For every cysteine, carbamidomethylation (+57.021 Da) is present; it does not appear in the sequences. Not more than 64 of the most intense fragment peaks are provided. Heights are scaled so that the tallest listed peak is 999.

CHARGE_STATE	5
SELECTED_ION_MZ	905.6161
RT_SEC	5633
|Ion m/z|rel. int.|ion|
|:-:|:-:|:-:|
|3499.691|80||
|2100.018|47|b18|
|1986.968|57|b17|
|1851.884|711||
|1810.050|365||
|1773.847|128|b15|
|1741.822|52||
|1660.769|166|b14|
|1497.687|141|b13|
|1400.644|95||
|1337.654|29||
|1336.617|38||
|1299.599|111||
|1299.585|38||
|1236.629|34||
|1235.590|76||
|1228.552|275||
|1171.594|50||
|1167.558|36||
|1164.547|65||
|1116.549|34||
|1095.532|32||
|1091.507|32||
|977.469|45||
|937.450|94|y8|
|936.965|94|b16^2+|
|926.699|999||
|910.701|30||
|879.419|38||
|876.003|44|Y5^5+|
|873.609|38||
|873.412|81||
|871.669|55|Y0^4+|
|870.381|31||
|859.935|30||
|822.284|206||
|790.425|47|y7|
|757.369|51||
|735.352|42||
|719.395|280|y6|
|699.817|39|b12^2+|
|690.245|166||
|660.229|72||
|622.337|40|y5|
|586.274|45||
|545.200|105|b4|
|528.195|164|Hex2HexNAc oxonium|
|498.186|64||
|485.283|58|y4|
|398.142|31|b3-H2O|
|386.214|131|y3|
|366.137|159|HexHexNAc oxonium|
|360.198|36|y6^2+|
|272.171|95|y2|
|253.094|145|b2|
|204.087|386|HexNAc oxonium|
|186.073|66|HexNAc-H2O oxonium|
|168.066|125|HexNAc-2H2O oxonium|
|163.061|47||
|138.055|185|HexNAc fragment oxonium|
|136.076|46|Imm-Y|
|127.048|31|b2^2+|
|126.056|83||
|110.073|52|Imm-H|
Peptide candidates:
  HDYEPLDRSDIGVYLVNLTAGSMM[Oxidation]APHVNPR with an N-glycan of about 1038 Da, composition not settled, taking the precursor as the M+2 isotope peak (prob. 90%)

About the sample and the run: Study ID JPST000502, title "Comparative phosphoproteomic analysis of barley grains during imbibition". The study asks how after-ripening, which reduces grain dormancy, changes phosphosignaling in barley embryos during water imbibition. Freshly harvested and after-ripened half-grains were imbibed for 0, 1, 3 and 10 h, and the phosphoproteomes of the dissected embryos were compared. Sample details: organism: Hordeum vulgare; strain: Golden Promise; material: embryo; extract: phosphopeptide enrichment (HAMMOC, titania). Enzyme: trypsin. Acquisition was done on TripleTOF 5600.